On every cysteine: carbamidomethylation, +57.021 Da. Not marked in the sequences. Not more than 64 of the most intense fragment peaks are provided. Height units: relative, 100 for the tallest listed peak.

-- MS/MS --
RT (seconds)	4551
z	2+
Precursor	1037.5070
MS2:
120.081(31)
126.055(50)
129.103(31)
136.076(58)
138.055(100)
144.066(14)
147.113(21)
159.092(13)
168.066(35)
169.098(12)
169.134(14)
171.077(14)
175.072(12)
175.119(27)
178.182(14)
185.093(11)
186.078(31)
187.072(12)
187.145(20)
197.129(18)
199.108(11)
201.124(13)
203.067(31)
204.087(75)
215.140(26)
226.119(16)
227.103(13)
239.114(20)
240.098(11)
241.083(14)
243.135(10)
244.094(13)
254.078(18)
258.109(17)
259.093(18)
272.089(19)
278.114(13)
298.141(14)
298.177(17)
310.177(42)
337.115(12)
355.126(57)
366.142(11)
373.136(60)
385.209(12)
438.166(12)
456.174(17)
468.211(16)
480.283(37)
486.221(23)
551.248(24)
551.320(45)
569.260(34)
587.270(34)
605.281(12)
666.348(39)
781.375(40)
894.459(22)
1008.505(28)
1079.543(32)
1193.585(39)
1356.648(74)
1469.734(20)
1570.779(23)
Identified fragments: 147.11 -> y1 +K, 310.18 -> y2 +Y, 480.28 -> y4 +GI, 551.32 -> y5 +A, 666.35 -> y6 +D, 781.38 -> y7 +D, 894.46 -> y8 +I, 1008.51 -> y9 +N, 1079.54 -> y10 +A, 1193.59 -> y11 +N, 1356.65 -> y12 +Y, 1469.73 -> y13 +I, 1570.78 -> y14 +T, 203.07 -> b2 +DS, 605.28 -> b6, 129.10 -> y1-H2O, 272.09 -> b3-H2O, 373.14 -> b4-H2O, 486.22 -> b5-H2O, 587.27 -> b6-H2O, 175.07 -> a2, 187.07 -> internal DA, 187.15 -> internal TL-CO, 197.13 -> internal TL-H2O, 215.14 -> internal TL, 244.09 -> internal DAG, 278.11 -> internal YN, 136.08 -> Imm-Y
Peptide candidates:
* DSSTLTIYNANIDDAGIYK, probability 99%
Mods: none; Calculated mass: 2072.9902 Da; Error: +4.4 ppm; Share of listed intensity explained: 50%; From protein: Neural cell adhesion molecule 1 (Ncam1, P13595); Location: 77-95; Taxon: Mus musculus; Cleavage: one end was not made by the enzyme

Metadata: The sample: organism: Mus musculus; material: brain; treatment: sialidase. Digested with trypsin. The measurements used Orbitrap Fusion Lumos as the mass spectrometer and HCD for fragmentation.